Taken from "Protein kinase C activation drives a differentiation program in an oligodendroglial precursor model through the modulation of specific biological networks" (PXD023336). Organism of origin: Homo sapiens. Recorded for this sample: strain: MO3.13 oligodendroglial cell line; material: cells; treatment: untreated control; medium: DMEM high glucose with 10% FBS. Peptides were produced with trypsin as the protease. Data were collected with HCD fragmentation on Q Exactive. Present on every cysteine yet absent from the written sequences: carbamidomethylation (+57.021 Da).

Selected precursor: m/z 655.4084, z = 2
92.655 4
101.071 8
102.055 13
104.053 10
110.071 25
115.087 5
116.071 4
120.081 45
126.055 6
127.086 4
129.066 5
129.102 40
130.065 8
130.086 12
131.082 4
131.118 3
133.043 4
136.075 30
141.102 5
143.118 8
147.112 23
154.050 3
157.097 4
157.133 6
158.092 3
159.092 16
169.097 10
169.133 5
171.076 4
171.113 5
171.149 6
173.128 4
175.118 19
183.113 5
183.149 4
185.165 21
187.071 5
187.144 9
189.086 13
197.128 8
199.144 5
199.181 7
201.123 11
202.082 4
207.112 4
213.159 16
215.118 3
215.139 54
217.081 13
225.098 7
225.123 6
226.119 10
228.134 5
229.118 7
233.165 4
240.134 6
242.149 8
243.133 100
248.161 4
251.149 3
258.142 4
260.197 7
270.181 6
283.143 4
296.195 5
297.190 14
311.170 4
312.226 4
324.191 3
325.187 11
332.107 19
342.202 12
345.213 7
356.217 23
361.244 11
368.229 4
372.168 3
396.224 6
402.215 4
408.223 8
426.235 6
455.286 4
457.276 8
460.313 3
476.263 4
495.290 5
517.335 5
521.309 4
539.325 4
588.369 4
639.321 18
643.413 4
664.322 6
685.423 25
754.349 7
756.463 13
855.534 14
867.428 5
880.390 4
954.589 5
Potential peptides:
1) IELVVAPAGVTLK: almost certain
Modified residues: none; Formula: C61H108N14O17; Precursor error: +0.4 ppm; Cleavages seen: 11 of 12; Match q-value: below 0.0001; Protein: Inosine-5'-monophosphate dehydrogenase 1 (IMPDH1, P20839); Location: 183-195; Organism: Homo sapiens; Observed mass: 1308.802 Da; Stretches of unproven order: I1-E2
Matched peaks: 102.055 imm. E; 129.102 y_1-18; 130.086 y_1-17; 147.112 y_1; 215.139 a_2; 225.123 b_2-18; 226.119 PAG internal; 228.134 AGV internal; 240.134 APA internal; 243.133 b_2; 258.142 GVT internal; 260.197 y_2; 270.181 VVA internal; 312.226 LVV internal; 324.191 ELV-18 internal; 325.187 PAGV internal; 342.202 ELV internal; 356.217 b_3; 361.244 y_3; 426.235 PAGVT internal; 455.286 b_4; 460.313 y_4; 517.335 y_5; 588.369 y_6; 685.423 y_7; 756.463 y_8; 855.534 y_9; 954.589 y_10
Apparently also in the isolation window: SEDLLDYGPFR, 2+, precursor 656.31. Ions: 175.118 y_1; 217.081 b_2; 332.107 b_3; 476.263 y_4; 639.321 y_5; 754.349 y_6